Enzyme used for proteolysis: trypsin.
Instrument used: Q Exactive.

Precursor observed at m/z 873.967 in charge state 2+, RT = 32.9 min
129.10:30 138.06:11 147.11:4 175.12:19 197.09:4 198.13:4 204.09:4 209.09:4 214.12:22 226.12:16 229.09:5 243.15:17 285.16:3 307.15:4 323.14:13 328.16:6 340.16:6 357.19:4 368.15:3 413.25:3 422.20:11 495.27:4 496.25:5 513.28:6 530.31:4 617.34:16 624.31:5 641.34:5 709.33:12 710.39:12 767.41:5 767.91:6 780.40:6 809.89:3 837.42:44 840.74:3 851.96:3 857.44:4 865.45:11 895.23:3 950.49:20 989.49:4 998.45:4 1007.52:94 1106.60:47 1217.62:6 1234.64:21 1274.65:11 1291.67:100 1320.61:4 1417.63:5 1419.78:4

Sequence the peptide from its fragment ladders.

Precursor neutral mass is 1745.919 Da (m/z 873.967, charge state 2+).

y ions read from the C-terminal end; the starting point is water plus a proton (19.018):
y1 175.12: +156.10 = R
y 530.31: +355.19 = a gap, not read here
y 617.34: +87.03 = S
y 780.40: +163.06 = Y
y 837.42: +57.02 = G
y 950.49: +113.07 = L/I
y 1007.52: +57.03 = G
y 1106.60: +99.08 = V
y 1234.64: +128.04 = Q
y 1291.67: +57.03 = G
y 1419.78: +128.11 = K
Subtract the last y ion from the whole peptide (MH+): 327.15 = a gap, not read here

From a start of one proton (1.007), the b ions read from the N-terminal end:
b2 214.12: +213.11 = a gap, perhaps G + R, or N + V
b3 328.16: +114.04 = N
b5 513.28: +185.12 = a gap, perhaps G + K
b6 641.34: +128.06 = Q
b 1217.62: +576.28 = a gap, not read here

What the steps support is [213.11]NKGQVGLGYS[355.19]R; they leave the rest open. Leu and Ile weigh the same, so both are written L.

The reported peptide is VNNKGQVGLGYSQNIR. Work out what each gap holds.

- VN: calculated 213.111, observed 213.11
- QNI: calculated 355.186, observed 355.19
The peptide's calculated mass is 1745.917 Da.

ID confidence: very strong, 99%
Fragment ions:
  175.12 y1
  197.09 b2-17
  214.12 b2
  229.09 internal NN
  243.15 internal NK
  285.16 internal GQV
  328.16 b3
  357.19 internal NNK
  413.25 internal KGQV
  495.27 b5-18
  496.25 b5-17
  513.28 b5
  530.31 y4
  617.34 y5
  624.31 b6-17
  641.34 b6
  710.39 y13^2+
  767.41 y14^2+
  767.91 y14^2+ isotope
  780.40 y6
  837.42 y7
  865.45 p-17^2+
  950.49 y8
  1007.52 y9
  1106.60 y10
  1217.62 b12
  1234.64 y11
  1274.65 y12-17
  1291.67 y12
  1419.78 y13